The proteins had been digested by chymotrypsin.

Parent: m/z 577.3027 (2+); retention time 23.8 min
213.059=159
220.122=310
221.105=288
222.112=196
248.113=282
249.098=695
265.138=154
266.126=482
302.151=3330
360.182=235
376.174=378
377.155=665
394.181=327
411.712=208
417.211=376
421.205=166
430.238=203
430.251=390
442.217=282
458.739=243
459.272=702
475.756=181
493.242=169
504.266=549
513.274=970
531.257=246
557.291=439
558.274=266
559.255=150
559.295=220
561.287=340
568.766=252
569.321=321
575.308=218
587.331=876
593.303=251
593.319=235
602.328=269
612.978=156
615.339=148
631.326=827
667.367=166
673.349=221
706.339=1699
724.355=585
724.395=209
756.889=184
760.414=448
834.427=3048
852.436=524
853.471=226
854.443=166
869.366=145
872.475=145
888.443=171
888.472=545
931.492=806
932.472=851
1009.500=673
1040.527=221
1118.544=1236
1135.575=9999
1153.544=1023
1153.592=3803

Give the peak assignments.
{"302.15": "y2", "430.25": "y3", "561.29": "y4", "760.41": "y6", "888.47": "y7", "513.27": "y8²⁺", "266.13": "b2", "394.18": "b3", "593.32": "b5", "724.36": "b6", "852.44": "b7", "248.11": "b2-H2O", "249.10": "b2-NH3", "376.17": "b3-H2O", "377.16": "b3-NH3", "504.27": "b4-H2O", "575.31": "b5-H2O", "706.34": "b6-H2O", "834.43": "b7-H2O", "931.49": "b8-H2O", "932.47": "b8-NH3", "1153.59": "precursor"}

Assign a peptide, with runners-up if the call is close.
1. QHQKAMKPW (confidence 0.99)